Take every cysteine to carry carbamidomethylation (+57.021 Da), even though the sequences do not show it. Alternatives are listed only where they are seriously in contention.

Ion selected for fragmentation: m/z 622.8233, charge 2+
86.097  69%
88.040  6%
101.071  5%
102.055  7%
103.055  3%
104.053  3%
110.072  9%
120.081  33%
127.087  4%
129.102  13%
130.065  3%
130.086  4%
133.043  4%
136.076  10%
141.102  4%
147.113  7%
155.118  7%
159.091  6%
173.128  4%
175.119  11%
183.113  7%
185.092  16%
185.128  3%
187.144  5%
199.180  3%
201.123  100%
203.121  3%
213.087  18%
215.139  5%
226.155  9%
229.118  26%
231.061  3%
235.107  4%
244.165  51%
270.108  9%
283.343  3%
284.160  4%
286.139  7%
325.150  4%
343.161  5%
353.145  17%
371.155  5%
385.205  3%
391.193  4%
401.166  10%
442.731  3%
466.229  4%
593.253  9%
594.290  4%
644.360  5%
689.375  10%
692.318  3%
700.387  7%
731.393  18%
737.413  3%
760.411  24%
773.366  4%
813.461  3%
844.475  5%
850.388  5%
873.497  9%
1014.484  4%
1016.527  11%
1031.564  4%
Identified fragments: 147.11: y(1) +K | 244.17: y(2) +P | 644.36: y(6) | 731.39: y(7) +S | 844.48: y(8) +L | 1016.53: y(10) +GD | 229.12: b(2) +DL | 286.14: b(3) +G | 401.17: b(4) +D | 129.10: y(1)-H2O | 130.09: y(1)-NH3 | 226.16: y(2)-H2O | 88.04: a(1) | 201.12: a(2) | 185.09: DP-CO internal | 185.13: LA internal | 187.14: TL-CO internal | 213.09: DP internal | 215.14: TL internal | 86.10: immonium L/I
Candidate peptides: {"DLGDLSTLADPK": "99%"}
Modifications: none
Elemental formula: C53H89N13O21
Matched intensity: 58%
From protein: Acetyl-coenzyme A synthetase, cytoplasmic (acss2l, A0A8C4IUQ1)
Position in protein: 666-677
Organism: Dicentrarchus labrax

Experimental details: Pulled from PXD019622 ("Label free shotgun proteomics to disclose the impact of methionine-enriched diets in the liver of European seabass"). Organism: Dicentrarchus labrax. Sample details: material: liver; time: 85 days of feeding. enzyme=trypsin. MS instrument: Q Exactive.